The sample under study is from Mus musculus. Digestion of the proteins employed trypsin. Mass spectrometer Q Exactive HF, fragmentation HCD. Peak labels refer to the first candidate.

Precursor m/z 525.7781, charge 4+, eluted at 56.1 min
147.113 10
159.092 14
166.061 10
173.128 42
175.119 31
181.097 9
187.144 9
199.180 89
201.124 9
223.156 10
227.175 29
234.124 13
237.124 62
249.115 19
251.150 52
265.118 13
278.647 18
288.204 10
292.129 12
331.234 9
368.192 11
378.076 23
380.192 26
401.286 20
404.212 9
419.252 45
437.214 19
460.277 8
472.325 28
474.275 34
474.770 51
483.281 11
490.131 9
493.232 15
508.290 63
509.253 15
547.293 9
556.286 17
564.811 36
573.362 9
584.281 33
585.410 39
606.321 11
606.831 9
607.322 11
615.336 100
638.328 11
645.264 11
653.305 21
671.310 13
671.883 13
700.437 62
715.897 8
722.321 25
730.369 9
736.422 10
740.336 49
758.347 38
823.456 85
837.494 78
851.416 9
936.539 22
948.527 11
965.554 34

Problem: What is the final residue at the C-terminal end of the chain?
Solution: Arginine, written R.

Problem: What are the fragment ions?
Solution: y1 at 175.119, y2 at 288.204, y3 at 401.286, y4 at 472.325, y5 at 585.410, y6 at 700.437, y7 at 837.494, y7++ at 419.252, y8 at 965.554, y8++ at 483.281, y9++ at 564.811, y10++ at 615.336, y11++ at 671.883, b2 at 251.150, b3 at 380.192, b4 at 437.214, b5 at 584.281, b6 at 671.310, b7 at 758.347, y8-NH3 at 948.527, y8-H2O++ at 474.275, y8-NH3++ at 474.770, b6-H2O at 653.305, b7-H2O at 740.336, a2 at 223.156, a5 at 556.286, int(SI-CO) at 173.128, int(LL-CO) at 199.180, int(SI) at 201.124, int(LL) at 227.175, int(TY-CO) at 237.124, int(TY) at 265.118, int(YQ) at 292.129

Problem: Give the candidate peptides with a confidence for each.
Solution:
  LHEGFSSITYQHDLALLR	near certain